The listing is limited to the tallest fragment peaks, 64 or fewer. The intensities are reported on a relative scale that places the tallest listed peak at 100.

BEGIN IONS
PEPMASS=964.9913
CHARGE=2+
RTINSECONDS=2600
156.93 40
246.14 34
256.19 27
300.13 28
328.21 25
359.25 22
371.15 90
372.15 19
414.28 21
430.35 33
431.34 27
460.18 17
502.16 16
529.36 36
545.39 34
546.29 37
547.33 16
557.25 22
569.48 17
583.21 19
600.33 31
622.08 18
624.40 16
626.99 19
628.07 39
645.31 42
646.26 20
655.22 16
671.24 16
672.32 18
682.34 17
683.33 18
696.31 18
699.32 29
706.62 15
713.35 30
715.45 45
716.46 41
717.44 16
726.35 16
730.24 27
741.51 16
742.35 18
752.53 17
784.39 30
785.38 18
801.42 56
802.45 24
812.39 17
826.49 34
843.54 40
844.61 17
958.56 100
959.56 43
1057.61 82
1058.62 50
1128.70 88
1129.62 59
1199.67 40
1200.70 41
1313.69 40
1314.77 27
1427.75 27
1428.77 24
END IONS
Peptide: (+43.01)-IVDMNNAAVDQGIDALVK (0.80)
Precursor neutral mass: 1927.968 Da
Assignments:
y9	958.56
b3	371.15
y11	1128.70
y10	1057.61
y11 13C	1129.62
b7	801.42
y10 13C	1058.62
y7	715.45
y9 13C	959.56
y8	843.54
y12	1199.67
y13	1313.69
y10^2+	529.36
y8-NH3	826.49
y2	246.14
y5	545.39
y4	430.35
y12^2+	600.33
b6-NH3	713.35
b7-NH3	784.39
b6	730.24
y14	1427.75
b2	256.19
y13 13C	1314.77
y14 13C	1428.77
b7 13C	802.45
y3	359.25
b3 13C	372.15
b7-NH3 13C	785.38
y8 13C	844.61
b4	502.16

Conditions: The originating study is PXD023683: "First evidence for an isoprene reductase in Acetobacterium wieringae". Sample conditions: organism: enrichment culture (Acetobacterium wieringae and Comamonas sp.); material: cells; medium: H2/bicarbonate minimal medium; treatment: no isoprene; time: 10 days. Proteins were subjected to digestion with trypsin. The instrument was Orbitrap Fusion Lumos, and the fragmentation method was HCD. Fragments were measured at unit resolution, so match them within 0.5 m/z.